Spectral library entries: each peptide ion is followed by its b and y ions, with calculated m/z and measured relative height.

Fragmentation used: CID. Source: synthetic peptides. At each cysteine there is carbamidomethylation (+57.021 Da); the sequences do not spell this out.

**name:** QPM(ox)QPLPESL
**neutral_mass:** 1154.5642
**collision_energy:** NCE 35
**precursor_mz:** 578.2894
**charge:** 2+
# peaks
219.134: 100 "y2"
445.229: 949 "y4"
501.213: 70 "b4"
655.366: 100 "y6"
711.349: 999 "b6"
783.425: 10 "y7"
937.445: 210 "b8"
1024.477: 50 "b9"

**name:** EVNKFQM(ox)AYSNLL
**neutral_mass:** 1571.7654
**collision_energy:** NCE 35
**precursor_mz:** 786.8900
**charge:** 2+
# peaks
245.186: 10 "y2"
359.229: 10 "y3"
446.261: 80 "y4"
447.213: 20 "b7²⁺"
471.256: 20 "b4"
564.263: 10 "b9²⁺"
607.779: 40 "b10²⁺"
609.324: 50 "y5"
615.813: 20 "y10²⁺"
618.325: 30 "b5"
664.801: 100 "b11²⁺"
672.834: 90 "y11²⁺"
680.361: 60 "y6"
721.343: 999 "b12²⁺"
722.369: 140 "y12²⁺"
746.383: 100 "b6"
827.397: 70 "y7"
893.419: 40 "b7"
955.455: 40 "y8"
964.456: 60 "b8"
1102.524: 30 "y9"
1127.519: 220 "b9"
1214.551: 40 "b10"
1230.619: 10 "y10"
1328.594: 20 "b11"
1344.662: 20 "y11"

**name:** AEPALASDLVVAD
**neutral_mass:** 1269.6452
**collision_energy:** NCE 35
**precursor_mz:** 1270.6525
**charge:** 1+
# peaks
553.298: 10 "b6"
640.330: 20 "b7"
718.362: 10 "y7"
755.357: 40 "b8"
868.441: 190 "b9"
902.483: 20 "y9"
967.509: 859 "b10"
1066.578: 999 "b11"
1070.573: 110 "y11"
1137.615: 679 "b12"

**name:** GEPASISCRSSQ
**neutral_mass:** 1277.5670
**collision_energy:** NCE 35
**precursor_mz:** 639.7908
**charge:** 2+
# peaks
355.161: 30 "b4"
442.193: 30 "b5"
477.242: 30 "y4"
546.759: 999 "y10²⁺"
555.277: 70 "b6"
566.756: 30 "b11²⁺"
724.304: 230 "y6"
802.340: 10 "b8"
837.388: 60 "y7"
924.420: 90 "y8"
958.441: 20 "b9"
995.457: 10 "y9"
1045.473: 30 "b10"
1092.510: 30 "y10"
1132.505: 70 "b11"

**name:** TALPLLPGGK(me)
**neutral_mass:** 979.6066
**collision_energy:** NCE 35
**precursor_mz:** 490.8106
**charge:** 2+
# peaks
173.092: 140 "b2"
286.176: 370 "b3"
348.226: 589 "y7²⁺"
372.224: 60 "y4"
383.229: 10 "b4"
404.768: 539 "y8²⁺"
485.308: 20 "y5"
598.392: 10 "y6"
609.397: 50 "b6"
695.445: 999 "y7"
808.529: 70 "y8"

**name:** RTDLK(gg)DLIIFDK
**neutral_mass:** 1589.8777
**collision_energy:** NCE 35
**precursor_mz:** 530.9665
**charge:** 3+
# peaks
243.637: 50 "b4²⁺"
258.156: 20 "b2"
261.650: 10 "y4²⁺"
262.140: 90 "y2"
318.192: 20 "y5²⁺"
364.706: 190 "b5²⁺"
373.183: 330 "b3"
374.734: 90 "y6²⁺"
409.208: 400 "y3"
422.220: 350 "b6²⁺"
432.247: 10 "y7²⁺"
478.762: 480 "b7²⁺"
486.267: 480 "b4"
522.292: 999 "y4"
535.304: 30 "b8²⁺"
553.316: 260 "y8²⁺"
591.846: 290 "b9²⁺"
609.858: 400 "y9²⁺"
635.376: 829 "y5"
665.380: 110 "b10²⁺"
667.372: 20 "y10²⁺"
717.896: 10 "y11²⁺"
722.893: 140 "b11²⁺"
728.405: 140 "b5"
748.460: 290 "y6"
843.432: 110 "b6"
863.487: 470 "y7"
956.516: 60 "b7"
1069.600: 30 "b8"

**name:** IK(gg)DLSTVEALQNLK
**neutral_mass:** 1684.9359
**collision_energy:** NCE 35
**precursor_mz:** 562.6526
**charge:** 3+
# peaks
236.132: 30 "b3²⁺"
260.197: 40 "y2"
308.195: 30 "y5²⁺"
343.713: 60 "y6²⁺"
356.229: 30 "b2"
374.240: 290 "y3"
386.714: 10 "b6²⁺"
408.235: 100 "y7²⁺"
436.248: 130 "b7²⁺"
457.769: 180 "y8²⁺"
471.256: 50 "b3"
500.769: 529 "b8²⁺"
502.298: 569 "y4"
508.293: 30 "y9²⁺"
536.288: 509 "b9²⁺"
551.809: 30 "y10²⁺"
584.340: 90 "b4"
592.830: 360 "b10²⁺"
608.351: 20 "y11²⁺"
615.382: 999 "y5"
656.859: 110 "b11²⁺"
665.864: 30 "y12²⁺"
671.372: 50 "b5"
686.420: 430 "y6"
713.880: 80 "b12²⁺"
770.422: 320 "b13²⁺"
772.420: 200 "b6"
786.933: 10 "y13²⁺"
815.462: 400 "y7"
871.488: 150 "b7"
914.531: 10 "y8"
1000.531: 20 "b8"
1071.568: 80 "b9"